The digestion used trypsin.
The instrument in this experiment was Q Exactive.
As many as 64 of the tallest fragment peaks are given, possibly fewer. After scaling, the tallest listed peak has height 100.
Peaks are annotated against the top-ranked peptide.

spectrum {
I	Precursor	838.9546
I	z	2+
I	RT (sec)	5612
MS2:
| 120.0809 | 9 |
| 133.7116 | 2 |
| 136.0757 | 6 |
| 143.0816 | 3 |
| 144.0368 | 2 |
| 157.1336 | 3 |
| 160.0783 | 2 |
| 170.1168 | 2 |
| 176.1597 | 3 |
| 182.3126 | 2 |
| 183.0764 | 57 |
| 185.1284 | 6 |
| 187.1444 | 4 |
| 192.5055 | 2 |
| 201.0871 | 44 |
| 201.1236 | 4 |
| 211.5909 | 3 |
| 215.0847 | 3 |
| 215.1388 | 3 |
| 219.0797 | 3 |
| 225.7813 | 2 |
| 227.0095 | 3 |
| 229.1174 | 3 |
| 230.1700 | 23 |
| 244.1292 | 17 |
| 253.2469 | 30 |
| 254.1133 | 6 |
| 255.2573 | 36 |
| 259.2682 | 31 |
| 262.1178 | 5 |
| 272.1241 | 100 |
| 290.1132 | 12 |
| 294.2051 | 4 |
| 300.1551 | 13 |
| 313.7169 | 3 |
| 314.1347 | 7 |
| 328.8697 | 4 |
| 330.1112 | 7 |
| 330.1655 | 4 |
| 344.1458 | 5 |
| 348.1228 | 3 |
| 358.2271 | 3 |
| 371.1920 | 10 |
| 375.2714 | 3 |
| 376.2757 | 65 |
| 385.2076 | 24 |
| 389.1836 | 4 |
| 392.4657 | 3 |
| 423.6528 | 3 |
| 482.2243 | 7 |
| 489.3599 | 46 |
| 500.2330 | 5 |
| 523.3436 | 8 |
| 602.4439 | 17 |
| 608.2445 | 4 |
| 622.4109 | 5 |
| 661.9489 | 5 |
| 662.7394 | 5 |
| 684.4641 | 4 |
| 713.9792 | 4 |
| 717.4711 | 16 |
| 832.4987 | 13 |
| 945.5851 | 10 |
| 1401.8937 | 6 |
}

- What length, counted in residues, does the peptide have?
  13 amino acid residues.

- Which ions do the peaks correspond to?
  * 376.2757 = y1
* 489.3599 = y2
* 602.4439 = y3
* 717.4711 = y4
* 832.4987 = y5
* 945.5851 = y6
* 201.0871 = b2
* 272.1241 = b3
* 385.2076 = b4
* 500.2330 = b5
* 183.0764 = b2-H2O
* 254.1133 = b3-H2O
* 482.2243 = b5-H2O
* 244.1292 = a3
* 143.0816 = internal-AA
* 157.1336 = internal-AL-CO
* 185.1284 = internal-AL
* 187.1444 = internal-TL-CO
* 201.1236 = internal-LD-CO
* 215.1388 = internal-TL
* 229.1174 = internal-LD
* 300.1551 = internal-ALD
* 330.1112 = internal-DMT-H2O
* 330.1655 = internal-TLD
* 344.1458 = internal-LDD
* 348.1228 = internal-DMT
* 371.1920 = internal-AALD
* 230.1700 = intact tag

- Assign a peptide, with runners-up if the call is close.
  [Acetyl]-SAALDMTLDDIIK[TMT6plex]
Estimated confidence: confident, 99%

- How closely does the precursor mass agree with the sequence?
  The calculated m/z is 838.9525, so the error is +2.5 ppm.

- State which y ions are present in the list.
  y1, y2, y3, y4, y5 and y6.

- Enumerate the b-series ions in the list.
  b2, b3, b4 and b5.